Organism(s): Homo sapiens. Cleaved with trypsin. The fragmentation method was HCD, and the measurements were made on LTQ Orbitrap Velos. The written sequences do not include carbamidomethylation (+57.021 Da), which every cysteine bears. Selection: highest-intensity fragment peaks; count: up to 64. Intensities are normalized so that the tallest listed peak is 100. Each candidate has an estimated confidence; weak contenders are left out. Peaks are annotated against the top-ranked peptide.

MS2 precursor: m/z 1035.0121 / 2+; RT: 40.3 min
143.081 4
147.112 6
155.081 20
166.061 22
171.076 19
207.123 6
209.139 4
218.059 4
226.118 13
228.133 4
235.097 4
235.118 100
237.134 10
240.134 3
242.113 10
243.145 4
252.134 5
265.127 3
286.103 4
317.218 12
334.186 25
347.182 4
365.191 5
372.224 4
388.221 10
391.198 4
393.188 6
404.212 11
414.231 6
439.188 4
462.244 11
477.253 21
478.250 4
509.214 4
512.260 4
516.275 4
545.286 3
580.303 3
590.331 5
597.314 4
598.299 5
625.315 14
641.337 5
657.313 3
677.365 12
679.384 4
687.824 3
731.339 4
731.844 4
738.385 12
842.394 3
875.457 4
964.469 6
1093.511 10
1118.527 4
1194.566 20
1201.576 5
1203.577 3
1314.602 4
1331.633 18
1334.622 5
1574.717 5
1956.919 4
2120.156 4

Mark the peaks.
235.118	b2
334.186	b3
477.253	y4
1194.566	y11
1331.633	y12
625.315	b5
317.218	y3
738.385	b6
677.365	y6
462.244	b4
1093.511	y10
237.134	internal HV
147.112	y1
207.123	a2
964.469	y9
365.191	internal HVQ
590.331	y5
209.139	internal HV-CO
731.844	b13-NH3²⁺
218.059	internal CG
391.198	internal VQY
1314.602	y12-NH3
478.250	y4 13C
597.314	a5
439.188	internal HTEA
875.457	b7
228.133	internal VQ
731.339	b13-H2O²⁺
657.313	y12-H2O²⁺
687.824	b12-H2O²⁺

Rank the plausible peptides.
* PHVQYIHTEASESLCGLK, 0.99

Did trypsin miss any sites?
No site was missed.

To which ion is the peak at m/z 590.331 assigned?
m/z 590.331 is labelled y5, which refers to the last 5 residues (LCGLK), charge 1+.